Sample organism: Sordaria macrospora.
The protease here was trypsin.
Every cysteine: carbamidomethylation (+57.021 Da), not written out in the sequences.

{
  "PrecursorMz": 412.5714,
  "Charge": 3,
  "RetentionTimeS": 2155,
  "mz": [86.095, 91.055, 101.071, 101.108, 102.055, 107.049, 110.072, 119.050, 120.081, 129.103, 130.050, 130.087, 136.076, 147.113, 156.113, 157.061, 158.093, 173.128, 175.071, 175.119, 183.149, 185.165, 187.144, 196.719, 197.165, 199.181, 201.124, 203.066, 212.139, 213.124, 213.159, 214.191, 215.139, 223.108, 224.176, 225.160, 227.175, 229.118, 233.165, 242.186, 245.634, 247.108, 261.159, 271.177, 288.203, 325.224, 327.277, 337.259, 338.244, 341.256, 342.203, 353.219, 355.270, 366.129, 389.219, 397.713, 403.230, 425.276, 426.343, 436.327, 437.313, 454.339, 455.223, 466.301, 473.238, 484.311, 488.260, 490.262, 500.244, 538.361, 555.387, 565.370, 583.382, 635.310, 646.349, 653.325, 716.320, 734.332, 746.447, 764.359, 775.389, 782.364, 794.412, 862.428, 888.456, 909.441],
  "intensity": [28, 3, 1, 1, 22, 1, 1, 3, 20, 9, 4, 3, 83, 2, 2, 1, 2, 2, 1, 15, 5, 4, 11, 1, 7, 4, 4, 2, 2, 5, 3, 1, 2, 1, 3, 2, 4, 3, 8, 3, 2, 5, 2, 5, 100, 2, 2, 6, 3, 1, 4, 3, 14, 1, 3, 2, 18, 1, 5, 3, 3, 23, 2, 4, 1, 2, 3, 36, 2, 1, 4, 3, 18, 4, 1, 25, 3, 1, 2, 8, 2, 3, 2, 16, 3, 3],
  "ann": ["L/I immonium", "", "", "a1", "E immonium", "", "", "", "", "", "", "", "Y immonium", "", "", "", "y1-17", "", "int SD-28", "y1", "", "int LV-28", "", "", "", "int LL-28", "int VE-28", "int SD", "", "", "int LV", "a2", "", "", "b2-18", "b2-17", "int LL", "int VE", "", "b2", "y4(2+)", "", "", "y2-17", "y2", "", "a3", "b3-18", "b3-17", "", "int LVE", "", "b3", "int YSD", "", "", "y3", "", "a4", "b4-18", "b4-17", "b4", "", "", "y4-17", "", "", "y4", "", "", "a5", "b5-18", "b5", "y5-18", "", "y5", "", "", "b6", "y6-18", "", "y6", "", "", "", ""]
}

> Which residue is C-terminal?
R = arginine.

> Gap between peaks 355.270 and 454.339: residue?
The interval measures 99.069 and matches valine (V), residue mass 99.068.

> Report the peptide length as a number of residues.
A total of 10 residues.

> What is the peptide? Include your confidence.
KLLVEYSDIR
Certainty: 99%
Other contenders: none close

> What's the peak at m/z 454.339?
The peak at m/z 454.339 is assigned to b4, which represents the first 4 residues (KLLV), charge 1+.